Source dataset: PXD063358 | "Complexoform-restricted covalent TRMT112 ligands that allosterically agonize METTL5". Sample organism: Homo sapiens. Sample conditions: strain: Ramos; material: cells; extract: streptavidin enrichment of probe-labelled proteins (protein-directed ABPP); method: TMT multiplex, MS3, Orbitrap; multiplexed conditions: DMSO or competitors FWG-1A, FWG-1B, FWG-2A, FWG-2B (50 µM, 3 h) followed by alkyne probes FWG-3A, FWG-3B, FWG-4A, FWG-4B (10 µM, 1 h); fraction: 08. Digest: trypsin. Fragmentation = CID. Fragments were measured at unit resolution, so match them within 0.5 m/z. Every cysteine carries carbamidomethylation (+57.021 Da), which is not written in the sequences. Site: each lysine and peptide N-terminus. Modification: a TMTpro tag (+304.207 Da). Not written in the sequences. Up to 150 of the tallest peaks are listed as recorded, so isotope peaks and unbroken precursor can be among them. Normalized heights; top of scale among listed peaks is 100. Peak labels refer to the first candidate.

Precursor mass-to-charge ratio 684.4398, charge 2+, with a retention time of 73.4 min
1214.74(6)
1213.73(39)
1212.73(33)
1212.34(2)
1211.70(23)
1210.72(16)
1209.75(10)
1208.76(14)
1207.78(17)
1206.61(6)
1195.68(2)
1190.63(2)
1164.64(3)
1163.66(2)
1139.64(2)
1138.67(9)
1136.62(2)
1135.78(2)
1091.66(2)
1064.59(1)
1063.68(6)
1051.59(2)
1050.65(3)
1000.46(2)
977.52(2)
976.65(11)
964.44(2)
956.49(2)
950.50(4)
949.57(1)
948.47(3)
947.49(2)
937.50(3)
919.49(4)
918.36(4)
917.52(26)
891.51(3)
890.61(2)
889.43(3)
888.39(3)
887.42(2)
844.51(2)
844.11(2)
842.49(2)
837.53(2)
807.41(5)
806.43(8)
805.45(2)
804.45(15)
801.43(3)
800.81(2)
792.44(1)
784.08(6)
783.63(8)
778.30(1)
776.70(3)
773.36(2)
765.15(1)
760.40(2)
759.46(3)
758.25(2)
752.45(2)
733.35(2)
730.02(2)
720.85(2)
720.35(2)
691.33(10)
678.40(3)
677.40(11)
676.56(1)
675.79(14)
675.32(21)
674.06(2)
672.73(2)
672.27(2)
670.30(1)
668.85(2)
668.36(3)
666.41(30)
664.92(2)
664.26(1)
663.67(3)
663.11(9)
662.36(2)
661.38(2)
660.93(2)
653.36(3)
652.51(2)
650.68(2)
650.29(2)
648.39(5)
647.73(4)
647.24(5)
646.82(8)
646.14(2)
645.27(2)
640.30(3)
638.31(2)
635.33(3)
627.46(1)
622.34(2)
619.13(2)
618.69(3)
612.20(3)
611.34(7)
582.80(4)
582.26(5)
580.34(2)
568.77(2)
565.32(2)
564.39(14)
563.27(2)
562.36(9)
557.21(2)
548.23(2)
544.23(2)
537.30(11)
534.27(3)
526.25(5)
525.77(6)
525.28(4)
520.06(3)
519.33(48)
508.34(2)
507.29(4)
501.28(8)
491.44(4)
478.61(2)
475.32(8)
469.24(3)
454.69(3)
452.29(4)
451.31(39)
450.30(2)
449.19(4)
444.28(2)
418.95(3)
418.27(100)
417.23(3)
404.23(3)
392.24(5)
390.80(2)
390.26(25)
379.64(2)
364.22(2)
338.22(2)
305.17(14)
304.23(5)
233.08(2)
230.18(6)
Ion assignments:
| m/z | ion |
|---|---|
| 451.31 | y1 |
| 917.52 | b6 |
| 675.32 | prec-H2O++ |
| 804.45 | b5 |
| 564.39 | y2 |
| 677.40 | y3 |
| 976.65 | y6 |
| 691.33 | b4 |
| 562.36 | b3 |
| 806.43 | y4 |
| 392.24 | b1 |
| 807.41 | y4 isotope |
| 918.36 | b6 isotope |
| 449.19 | b2 |
| 452.29 | y1 isotope |
| 534.27 | a3 |
| 678.40 | y3 isotope |
| 805.45 | b5 isotope |
| 565.32 | y2 isotope |
| 563.27 | b3 isotope |
| 977.52 | y6 isotope |
Putative peptide: SGLELLK
How sure: confident
Not ruled out: none
Calculated monoisotopic mass: 1366.8681 Da; Precursor mass error: -2.2 ppm; Matched intensity: 22%; Cleavages seen: 6 of 6; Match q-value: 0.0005; Precursor neutral mass: 1366.865 Da; Order not shown by the fragments: none